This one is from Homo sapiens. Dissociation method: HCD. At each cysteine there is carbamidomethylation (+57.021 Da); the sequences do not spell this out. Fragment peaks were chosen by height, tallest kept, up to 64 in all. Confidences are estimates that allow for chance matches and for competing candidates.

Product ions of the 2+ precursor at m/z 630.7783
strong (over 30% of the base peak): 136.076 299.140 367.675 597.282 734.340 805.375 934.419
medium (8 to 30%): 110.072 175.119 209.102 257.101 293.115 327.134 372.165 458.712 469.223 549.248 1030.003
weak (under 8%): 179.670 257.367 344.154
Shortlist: {"YYEAHQMYR": "99%"}
PTMs: none
Chemical formula: C57H77N15O16S
Theoretical neutral mass: 1259.5393 Da
Protein: Golgi to ER traffic protein 4 homolog (GET4, Q7L5D6)
Protein's organism: Homo sapiens
Measured neutral mass: 1259.542 Da
Residues whose order the peaks leave open: M7-Y8
Peak assignments: 110.072 imm(H); 136.076 imm(Y); 175.119 y1; 209.102 int(AH); 293.115 int(YE); 327.134 b2; 367.675 y5++; 458.712 y7-H2O++; 469.223 y3; 549.248 y8++; 597.282 y4; 734.340 y5; 805.375 y6; 934.419 y7